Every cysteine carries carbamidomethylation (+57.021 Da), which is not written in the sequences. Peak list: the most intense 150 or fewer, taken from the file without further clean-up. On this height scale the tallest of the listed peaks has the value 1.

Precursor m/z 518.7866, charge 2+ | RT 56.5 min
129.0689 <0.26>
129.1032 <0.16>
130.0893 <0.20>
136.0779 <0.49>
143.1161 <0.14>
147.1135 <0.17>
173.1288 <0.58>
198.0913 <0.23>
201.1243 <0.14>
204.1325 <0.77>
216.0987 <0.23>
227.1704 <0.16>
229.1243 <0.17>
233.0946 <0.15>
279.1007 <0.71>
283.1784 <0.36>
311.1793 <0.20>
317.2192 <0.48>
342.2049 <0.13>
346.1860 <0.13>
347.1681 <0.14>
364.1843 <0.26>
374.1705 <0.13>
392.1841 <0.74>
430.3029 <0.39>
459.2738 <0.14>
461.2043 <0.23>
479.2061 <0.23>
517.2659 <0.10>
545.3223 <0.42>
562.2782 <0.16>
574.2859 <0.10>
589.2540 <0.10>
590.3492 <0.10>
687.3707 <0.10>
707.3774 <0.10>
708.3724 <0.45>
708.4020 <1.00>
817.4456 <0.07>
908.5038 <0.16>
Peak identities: y1 +K at 147.1135 | y2 +G at 204.1325 | y3 +L at 317.2192 | y4 +L at 430.3029 | y5 +D at 545.3223 | y6 +Y at 708.4020 | y8 +SL at 908.5038 | b3 +GAS at 216.0987 | y1-H2O at 129.1032 | y6-NH3^2 at 346.1860 | b3-H2O at 198.0913 | b6-H2O at 589.2540 | int(DLL) at 342.2049 | int(SLY) at 364.1843 | int(LYD) at 392.1841 | immonium Y at 136.0779
Top candidate: GASLYDLLGK
Confidence in the match: 99%
Mods: none | Formula: C47H77N11O15 | Monoisotopic mass: 1035.5601 Da | Share of listed intensity explained: 54% | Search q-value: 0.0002 | Observed mass: 1035.559 Da | Order not fixed by the main ion series: G1-A2

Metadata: The sample was sourced from Mus musculus. Testis lysates immunoprecipitated with anti-GFP mAb magnetic beads; SDS elution, TCA precipitation, reduction/alkylation, trypsin digestion; nanoLC C18 90 min gradient on TripleTOF 5600, IDA mode. The sample: material: testis; genotype: PRSS37-EGFP knock-in heterozygous; extract: anti-GFP immunoprecipitation. Proteolysis: trypsin. Instrument = TripleTOF 5600.